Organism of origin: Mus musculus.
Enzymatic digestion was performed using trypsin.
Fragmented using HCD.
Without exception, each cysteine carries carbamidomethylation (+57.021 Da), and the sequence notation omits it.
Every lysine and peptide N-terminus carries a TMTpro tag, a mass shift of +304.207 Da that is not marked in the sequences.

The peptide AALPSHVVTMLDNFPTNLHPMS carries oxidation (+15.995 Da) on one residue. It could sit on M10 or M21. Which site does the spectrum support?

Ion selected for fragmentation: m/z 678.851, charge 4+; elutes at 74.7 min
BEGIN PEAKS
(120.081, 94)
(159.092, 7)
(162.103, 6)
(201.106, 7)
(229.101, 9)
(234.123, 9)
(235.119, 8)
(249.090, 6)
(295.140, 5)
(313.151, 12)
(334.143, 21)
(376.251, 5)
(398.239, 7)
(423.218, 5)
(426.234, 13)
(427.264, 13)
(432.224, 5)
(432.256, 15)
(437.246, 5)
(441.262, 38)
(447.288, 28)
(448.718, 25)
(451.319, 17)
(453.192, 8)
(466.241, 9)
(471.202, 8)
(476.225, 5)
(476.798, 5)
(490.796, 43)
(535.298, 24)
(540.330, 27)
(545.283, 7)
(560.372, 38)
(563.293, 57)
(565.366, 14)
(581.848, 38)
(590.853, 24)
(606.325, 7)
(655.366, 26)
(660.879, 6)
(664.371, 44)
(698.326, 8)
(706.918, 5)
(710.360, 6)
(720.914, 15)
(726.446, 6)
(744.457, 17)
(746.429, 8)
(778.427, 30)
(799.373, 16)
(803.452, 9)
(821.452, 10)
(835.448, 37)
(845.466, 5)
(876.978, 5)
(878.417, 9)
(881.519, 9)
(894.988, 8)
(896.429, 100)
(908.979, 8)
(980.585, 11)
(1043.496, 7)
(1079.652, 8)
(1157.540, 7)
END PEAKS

Ion evidence (b10(2+) at 664.371, b13(2+) at 835.448 and y8 at 896.429) fits M10, not M21. The modification is assigned to M10: AALPSHVVTM(+15.99)LDNFPTNLHPMS.

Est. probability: 0.99
Peaks accounted for: {"Imm-F": 120.081, "internal-PM-28": 201.106, "internal-PM": 229.101, "internal-HP": 235.119, "internal-TM(+15.99)": 249.090, "internal-PTN-18": 295.140, "internal-PTN": 313.151, "y3": 334.143, "b1": 376.251, "internal-PTNL": 426.234, "b6-18(2+)": 432.256, "b6(2+)": 441.262, "b2": 447.288, "y8(2+)": 448.718, "y4-18": 453.192, "internal-TNLH": 466.241, "y4": 471.202, "b7(2+)": 490.796, "b8(2+)": 540.330, "b3": 560.372, "internal-PTNLH": 563.293, "b9-18(2+)": 581.848, "b9(2+)": 590.853, "b10-18(2+)": 655.366, "b10(2+)": 664.371, "y6": 698.326, "b11(2+)": 720.914, "b5-18": 726.446, "b5": 744.457, "b12(2+)": 778.427, "y7": 799.373, "b13(2+)": 835.448, "y8-18": 878.417, "b6": 881.519, "y8": 896.429, "b14(2+)": 908.979, "b7": 980.585, "y9": 1043.496, "b8": 1079.652, "y10": 1157.540}